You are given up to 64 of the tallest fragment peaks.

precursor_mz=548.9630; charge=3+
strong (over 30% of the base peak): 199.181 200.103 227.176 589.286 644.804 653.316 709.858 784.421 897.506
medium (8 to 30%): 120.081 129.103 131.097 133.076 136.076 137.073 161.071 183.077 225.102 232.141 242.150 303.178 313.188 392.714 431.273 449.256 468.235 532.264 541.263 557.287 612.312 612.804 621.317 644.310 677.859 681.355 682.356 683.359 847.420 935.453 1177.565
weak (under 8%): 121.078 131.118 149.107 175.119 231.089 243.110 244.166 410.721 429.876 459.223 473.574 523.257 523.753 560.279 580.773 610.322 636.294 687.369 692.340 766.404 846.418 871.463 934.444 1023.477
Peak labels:
175.119 → y1
232.141 → y2
303.178 → y3
431.273 → y4
410.721 → y7²⁺
468.235 → y8²⁺
532.264 → y9²⁺
1177.565 → y10
589.286 → y10²⁺
653.316 → y11²⁺
709.858 → y12²⁺
473.574 → y12³⁺
766.404 → y13²⁺
227.176 → b2
871.463 → y8-CH4SO
523.257 → y9-H2O²⁺
523.753 → y9-NH3²⁺
557.287 → y10-CH4SO²⁺
580.773 → y10-NH3²⁺
621.317 → y11-CH4SO²⁺
644.310 → y11-H2O²⁺
644.804 → y11-NH3²⁺
677.859 → y12-CH4SO²⁺
199.181 → a2
242.150 → int. IQ
243.110 → int. QN
Match: LLIQNQDEM(ox)IKAGR
Conf.: fair, 65%
Alternatives: LLIQNQDEM(ox)LKAGR, speculative, 30%
I/L variants: identical fragment masses.
Measured neutral mass: 1643.867 Da

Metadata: Sample origin: Arabidopsis thaliana. Recorded for this sample: material: aerial parts; treatment: wind 4 m/s for 5 min; genotype: MKK1-TurboID transgenic. The measurements were made on Orbitrap Fusion Lumos.